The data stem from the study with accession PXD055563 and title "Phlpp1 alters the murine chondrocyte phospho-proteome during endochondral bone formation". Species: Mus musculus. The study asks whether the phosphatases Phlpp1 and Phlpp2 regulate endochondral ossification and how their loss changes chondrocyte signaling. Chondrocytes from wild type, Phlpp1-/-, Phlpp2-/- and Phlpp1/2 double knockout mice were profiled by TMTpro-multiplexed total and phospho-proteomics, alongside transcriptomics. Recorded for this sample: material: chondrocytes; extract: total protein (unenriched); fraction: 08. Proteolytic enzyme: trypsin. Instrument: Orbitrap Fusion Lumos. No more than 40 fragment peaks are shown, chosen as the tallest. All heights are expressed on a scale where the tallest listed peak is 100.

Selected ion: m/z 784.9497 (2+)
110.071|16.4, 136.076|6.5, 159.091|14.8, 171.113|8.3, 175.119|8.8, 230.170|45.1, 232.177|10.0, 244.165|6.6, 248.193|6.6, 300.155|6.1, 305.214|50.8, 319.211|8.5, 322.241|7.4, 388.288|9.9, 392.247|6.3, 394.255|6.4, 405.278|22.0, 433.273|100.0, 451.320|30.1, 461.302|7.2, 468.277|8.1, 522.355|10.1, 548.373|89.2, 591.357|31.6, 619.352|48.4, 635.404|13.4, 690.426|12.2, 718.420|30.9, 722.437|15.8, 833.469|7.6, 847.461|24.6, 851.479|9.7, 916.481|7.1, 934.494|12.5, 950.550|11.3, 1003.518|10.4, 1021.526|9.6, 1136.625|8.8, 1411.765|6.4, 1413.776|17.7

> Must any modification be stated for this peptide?
Yes - a TMTpro tag on the N-terminus and a TMTpro tag on K8.

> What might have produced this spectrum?
[TMTpro]-QWVESSPK[TMTpro]
Assignment confidence: 0.99

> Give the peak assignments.
159.091 -> imm W, 305.214 -> cleaved tag, 405.278 -> a1, 433.273 -> b1, 451.320 -> y1, 548.373 -> y2, 591.357 -> a2, 619.352 -> b2, 635.404 -> y3, 690.426 -> a3, 718.420 -> b3, 722.437 -> y4, 833.469 -> y5-H2O, 847.461 -> b4, 851.479 -> y5, 916.481 -> b5-H2O, 934.494 -> b5, 950.550 -> y6, 1003.518 -> b6-H2O, 1021.526 -> b6, 1136.625 -> y7

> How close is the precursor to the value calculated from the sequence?
Expected m/z 784.9500; deviation -0.4 ppm.

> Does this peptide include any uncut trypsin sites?
It has none.

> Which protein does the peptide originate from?
Tensin-3 (Tns3, Q5SSZ5), residues 941 to 948.